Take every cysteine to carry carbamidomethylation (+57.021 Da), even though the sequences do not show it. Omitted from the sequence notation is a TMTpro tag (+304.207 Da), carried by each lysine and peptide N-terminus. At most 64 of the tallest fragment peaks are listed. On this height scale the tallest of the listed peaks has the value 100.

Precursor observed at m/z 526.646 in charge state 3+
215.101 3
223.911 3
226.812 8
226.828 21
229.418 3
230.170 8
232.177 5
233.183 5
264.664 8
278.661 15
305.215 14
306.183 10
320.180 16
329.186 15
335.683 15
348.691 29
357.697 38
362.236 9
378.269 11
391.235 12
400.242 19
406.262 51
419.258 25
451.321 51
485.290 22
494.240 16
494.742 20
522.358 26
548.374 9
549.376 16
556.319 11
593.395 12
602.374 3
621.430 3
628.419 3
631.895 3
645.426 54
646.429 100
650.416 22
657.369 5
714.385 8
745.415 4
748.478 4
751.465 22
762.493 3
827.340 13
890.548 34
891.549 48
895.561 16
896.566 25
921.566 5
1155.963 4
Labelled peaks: y1 at 451.321; y2 at 522.358; y3 at 593.395; y4 at 650.416; y5 at 751.465; y7 at 921.566; b1 at 419.258; b2 at 556.319; b2^2+ at 278.661; b3 at 657.369; b3^2+ at 329.186; b4 at 714.385; b4^2+ at 357.697; b3-H2O^2+ at 320.180; b4-H2O^2+ at 348.691; tag ion at 305.215
Best hit: NHTGITGAAK
ID confidence: 0.99
Theoretical neutral mass: 1576.9182 Da | Protein: Uncharacterized protein (Bd1956, Q6MLQ1) | Measured neutral mass: 1576.916 Da

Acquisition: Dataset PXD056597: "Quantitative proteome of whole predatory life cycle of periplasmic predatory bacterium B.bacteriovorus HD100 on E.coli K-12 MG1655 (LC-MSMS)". Material from Bdellovibrio bacteriovorus HD100 was analysed. Sample conditions: strain: HD100 and K-12 MG1655; material: cell pellet; genotype: wild type; medium: Ca/HEPES buffer. Proteins were proteolysed with trypsin. The data come from Orbitrap Fusion Lumos.